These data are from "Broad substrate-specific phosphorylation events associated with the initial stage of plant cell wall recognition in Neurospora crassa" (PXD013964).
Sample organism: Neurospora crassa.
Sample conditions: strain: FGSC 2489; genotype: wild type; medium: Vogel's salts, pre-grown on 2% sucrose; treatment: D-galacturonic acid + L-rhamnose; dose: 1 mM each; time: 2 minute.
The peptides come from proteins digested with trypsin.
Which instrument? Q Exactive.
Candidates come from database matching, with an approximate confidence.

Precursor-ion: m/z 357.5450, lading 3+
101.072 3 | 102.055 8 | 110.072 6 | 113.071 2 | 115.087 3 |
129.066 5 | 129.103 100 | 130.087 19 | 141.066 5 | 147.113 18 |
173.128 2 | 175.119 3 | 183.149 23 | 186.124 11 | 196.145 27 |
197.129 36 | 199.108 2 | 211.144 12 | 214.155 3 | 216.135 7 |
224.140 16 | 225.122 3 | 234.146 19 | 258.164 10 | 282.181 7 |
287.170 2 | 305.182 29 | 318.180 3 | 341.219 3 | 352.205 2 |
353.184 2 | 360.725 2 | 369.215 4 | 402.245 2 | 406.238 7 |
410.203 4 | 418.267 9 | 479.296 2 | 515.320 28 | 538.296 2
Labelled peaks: 147.113 is y1 +K, 234.146 is y2 +S, 305.182 is y3 +A, 418.267 is y4 +I, 515.320 is y5 +P, 258.164 is y5++, 129.103 is y1-H2O, 130.087 is y1-NH3, 216.135 is y2-H2O, 287.170 is y3-H2O, 406.238 is y8-H2O++, 224.140 is b2-H2O, 225.122 is b2-NH3, 353.184 is b3-H2O, 410.203 is b4-H2O, 538.296 is b5-H2O, 318.180 is b6-H2O++, 101.072 is a1, 214.155 is a2, 183.149 is internal-PI-CO, 186.124 is internal-GK, 211.144 is internal-PI, 282.181 is internal-PIA, 369.215 is internal-PIAS, 102.055 is imm(E)
Suggested sequence: QLEGKPIASK 99%
Mods: none; Elemental formula: C47H83N13O15; Calculated mass: 1069.6132 Da; Backbone bonds with an ion: 5 of 9; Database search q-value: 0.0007; Protein: Nucleolar protein 58 (nop-58, Q8X066); Position in protein: 407-416; Species: Neurospora crassa; Order not shown by the fragments: Q1-K5